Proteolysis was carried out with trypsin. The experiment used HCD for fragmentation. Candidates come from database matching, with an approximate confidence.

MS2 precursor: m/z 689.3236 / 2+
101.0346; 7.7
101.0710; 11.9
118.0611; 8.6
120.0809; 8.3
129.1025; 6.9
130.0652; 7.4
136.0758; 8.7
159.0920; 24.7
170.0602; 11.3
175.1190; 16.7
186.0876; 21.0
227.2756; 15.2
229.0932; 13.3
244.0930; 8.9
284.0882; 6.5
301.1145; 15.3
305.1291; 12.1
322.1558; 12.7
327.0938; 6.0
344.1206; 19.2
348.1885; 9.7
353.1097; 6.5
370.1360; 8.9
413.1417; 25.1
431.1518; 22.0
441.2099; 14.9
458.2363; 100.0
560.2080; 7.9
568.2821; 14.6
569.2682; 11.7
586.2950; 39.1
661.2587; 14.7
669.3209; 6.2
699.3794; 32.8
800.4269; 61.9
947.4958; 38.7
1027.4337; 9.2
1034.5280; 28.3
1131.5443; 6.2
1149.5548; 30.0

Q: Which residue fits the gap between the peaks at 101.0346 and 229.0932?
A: The observed gap, 128.0586, agrees with the residue mass of glutamine (Q), 128.0586.

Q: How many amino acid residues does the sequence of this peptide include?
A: Number of residues: 12.

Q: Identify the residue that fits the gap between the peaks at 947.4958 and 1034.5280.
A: It works out to 87.0322, which fits serine (S) (residue mass 87.0320).

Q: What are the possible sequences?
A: (+43.01)-GQDSFTIQPGER - 90%

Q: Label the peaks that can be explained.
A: 101.0346 -> b1, 101.0710 -> imm Q, 120.0809 -> imm F, 175.1190 -> y1, 229.0932 -> b2, 244.0930 -> QD internal, 327.0938 -> b3-NH3, 344.1206 -> b3, 413.1417 -> b4-H2O, 431.1518 -> b4, 441.2099 -> y4-NH3, 458.2363 -> y4, 560.2080 -> b5-H2O, 568.2821 -> y5-H2O, 569.2682 -> y5-NH3, 586.2950 -> y5, 661.2587 -> b6-H2O, 699.3794 -> y6, 800.4269 -> y7, 947.4958 -> y8, 1034.5280 -> y9, 1131.5443 -> y10-H2O, 1149.5548 -> y10

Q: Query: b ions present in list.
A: b1, b2, b3 and b4.